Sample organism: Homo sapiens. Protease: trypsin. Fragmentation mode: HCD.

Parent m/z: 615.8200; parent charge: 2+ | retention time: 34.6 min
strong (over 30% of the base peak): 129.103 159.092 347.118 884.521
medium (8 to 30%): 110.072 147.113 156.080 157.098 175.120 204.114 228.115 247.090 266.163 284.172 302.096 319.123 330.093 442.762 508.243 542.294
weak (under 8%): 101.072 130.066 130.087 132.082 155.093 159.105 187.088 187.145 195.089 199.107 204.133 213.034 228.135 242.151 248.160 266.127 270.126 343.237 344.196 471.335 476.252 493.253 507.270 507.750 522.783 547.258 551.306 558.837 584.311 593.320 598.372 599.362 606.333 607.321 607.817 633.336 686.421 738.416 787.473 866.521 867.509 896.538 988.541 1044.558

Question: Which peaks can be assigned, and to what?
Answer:
147.113 y1
343.237 y3
471.335 y4
686.421 y6
787.473 y7
884.521 y8
442.762 y8²⁺
1044.558 y9
522.783 y9²⁺
347.118 b2
129.103 y1-H2O
130.087 y1-NH3
866.521 y8-H2O
867.509 y8-NH3
319.123 a2
199.107 int PT
344.196 int TNK
542.294 int PTTNK
159.092 immonium W

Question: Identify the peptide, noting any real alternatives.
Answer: WC(cam)PTTNKPVK
Probability correct: 0.99
Lower-ranked matches: none found

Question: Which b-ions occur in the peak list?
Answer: b2.

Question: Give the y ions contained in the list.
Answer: y1, y3, y4, y6, y7, y8 and y9.

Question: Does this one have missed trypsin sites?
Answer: No.